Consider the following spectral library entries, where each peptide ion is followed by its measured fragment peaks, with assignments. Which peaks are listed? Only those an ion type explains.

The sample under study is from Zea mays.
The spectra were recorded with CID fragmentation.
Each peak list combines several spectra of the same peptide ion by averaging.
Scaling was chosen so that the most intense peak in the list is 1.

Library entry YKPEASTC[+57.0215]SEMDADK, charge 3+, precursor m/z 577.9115
333.1731; 0.21 [y3]
676.3278; 0.19 [b6]
690.2624; 0.21 [y6-H2O]
708.2750; 0.67 [y6]
720.7722; 0.57 [y13²⁺]
759.3480; 0.17 [b7-H2O]
777.3662; 0.27 [b7]
795.3117; 1.00 [y7]
919.3901; 0.15 [b8-H2O]
955.3392; 0.59 [y8]
1024.4348; 0.14 [b9]
1143.4208; 0.20 [y10]
Reliability: 0.99

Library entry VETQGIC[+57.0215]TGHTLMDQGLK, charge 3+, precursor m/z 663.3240
201.1196; 0.07 [a2]
229.1149; 0.13 [b2]
330.1605; 0.08 [b3]
440.2053; 0.09 [b4-H2O]
445.2716; 0.11 [y4]
587.2784; 0.23 [y16³⁺]
657.3101; 0.36 [precursor-H2O³⁺]
680.8113; 0.22 [y12²⁺]
737.3512; 0.15 [y13²⁺]
765.8623; 0.71 [y14²⁺]
804.4169; 0.09 [y7]
821.3816; 0.15 [y15-NH3²⁺]
829.8923; 0.29 [y15²⁺]
871.9048; 0.10 [y16-NH3²⁺]
880.4140; 1.00 [y16²⁺]
905.4573; 0.24 [y8]
935.9321; 0.07 [y17-H2O²⁺]
936.4287; 0.12 [y17-NH3²⁺]
944.9325; 0.22 [y17²⁺]
Reliability: 0.99

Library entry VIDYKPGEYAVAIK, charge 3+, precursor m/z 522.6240
260.1925; 0.03 [y2]
284.1185; 0.04 [internal PGE]
292.1601; 0.10 [internal YK]
407.1871; 0.05 [internal DYK]
430.2956; 0.05 [y4]
447.1772; 0.06 [internal PGEY]
474.2554; 0.08 [y9²⁺]
518.2155; 0.13 [internal PGEYA]
538.3016; 0.15 [y10²⁺]
617.2854; 0.18 [internal PGEYAV]
619.8320; 0.06 [y11²⁺]
664.3938; 0.09 [y6]
677.3449; 0.26 [y12²⁺]
733.8866; 0.18 [y13²⁺]
773.4084; 0.03 [b7]
850.4554; 0.11 [y8]
929.4944; 0.05 [y9-H2O]
947.5054; 1.00 [y9]
1075.5995; 0.06 [y10]
Reliability: 0.99

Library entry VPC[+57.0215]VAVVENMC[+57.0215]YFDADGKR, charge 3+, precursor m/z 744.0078
357.1529; 0.34 [b3]
527.2477; 0.15 [b5]
546.2898; 0.19 [y5]
566.2332; 0.32 [y9²⁺]
586.1843; 0.19 [internal C[+57.0215]YFD]
626.3180; 0.53 [b6]
661.3204; 0.72 [y6]
710.9726; 1.00 [y18³⁺]
738.3208; 0.33 [precursor-NH3³⁺]
808.3867; 0.87 [y7]
852.3684; 0.23 [y14²⁺]
854.4344; 0.34 [b8]
937.4219; 0.37 [y16²⁺]
971.4586; 0.35 [y8]
1017.4397; 0.20 [y17²⁺]
1065.9565; 0.32 [y18²⁺]
1131.4745; 0.41 [y9]
Reliability: 0.99